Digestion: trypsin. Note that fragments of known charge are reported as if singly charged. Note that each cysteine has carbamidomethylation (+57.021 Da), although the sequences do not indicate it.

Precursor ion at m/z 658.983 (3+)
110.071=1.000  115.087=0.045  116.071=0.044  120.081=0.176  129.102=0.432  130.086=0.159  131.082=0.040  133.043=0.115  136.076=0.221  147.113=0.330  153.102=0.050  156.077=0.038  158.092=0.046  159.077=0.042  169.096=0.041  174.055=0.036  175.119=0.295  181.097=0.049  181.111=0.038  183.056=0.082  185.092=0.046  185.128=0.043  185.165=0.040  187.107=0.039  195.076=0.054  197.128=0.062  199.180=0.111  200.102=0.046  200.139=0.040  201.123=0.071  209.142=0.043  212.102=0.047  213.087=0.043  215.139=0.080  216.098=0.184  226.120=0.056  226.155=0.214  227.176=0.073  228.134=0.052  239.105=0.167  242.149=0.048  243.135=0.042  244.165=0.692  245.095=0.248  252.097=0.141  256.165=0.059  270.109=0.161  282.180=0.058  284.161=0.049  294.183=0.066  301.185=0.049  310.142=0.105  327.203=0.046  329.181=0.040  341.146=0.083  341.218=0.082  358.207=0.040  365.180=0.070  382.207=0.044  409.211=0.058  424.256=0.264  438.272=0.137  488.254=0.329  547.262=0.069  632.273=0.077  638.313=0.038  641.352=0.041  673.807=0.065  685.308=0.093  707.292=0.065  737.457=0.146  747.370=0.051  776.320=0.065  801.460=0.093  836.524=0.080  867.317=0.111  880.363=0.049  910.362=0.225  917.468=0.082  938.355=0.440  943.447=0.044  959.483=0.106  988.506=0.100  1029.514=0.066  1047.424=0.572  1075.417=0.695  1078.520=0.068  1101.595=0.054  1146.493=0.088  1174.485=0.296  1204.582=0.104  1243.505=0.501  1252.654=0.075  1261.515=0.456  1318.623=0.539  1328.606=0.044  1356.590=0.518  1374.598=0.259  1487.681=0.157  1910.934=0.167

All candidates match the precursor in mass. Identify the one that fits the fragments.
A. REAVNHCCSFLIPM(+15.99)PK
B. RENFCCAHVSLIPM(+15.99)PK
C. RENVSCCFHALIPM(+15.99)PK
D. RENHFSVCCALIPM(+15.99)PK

Answer: B

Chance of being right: 99%
Matched peaks: 110.071 [immonium H], 120.081 [immonium F], 129.102 [y1-H2O], 130.086 [y1-NH3], 133.043 [immonium C(cam)], 147.113 [y1], 169.096 [internal VS-H2O], 187.107 [internal VS], 199.180 [internal LI-CO], 201.123 [internal SL], 226.155 [y2-H2O], 227.176 [internal LI], 244.165 [y2], 245.095 [internal PM(+15.99)], 327.203 [y3-CH4SO], 424.256 [y4-CH4SO], 488.254 [y4], 547.262 [b4], 707.292 [b5], 737.457 [y7-CH4SO], 801.460 [y7], 836.524 [y8-CH4SO], 867.317 [b6], 910.362 [a7], 938.355 [b7], 1047.424 [a8], 1075.417 [b8], 1146.493 [a9], 1174.485 [b9], 1243.505 [b10-H2O], 1261.515 [b10], 1356.590 [b11-H2O], 1374.598 [b11], 1487.681 [b12]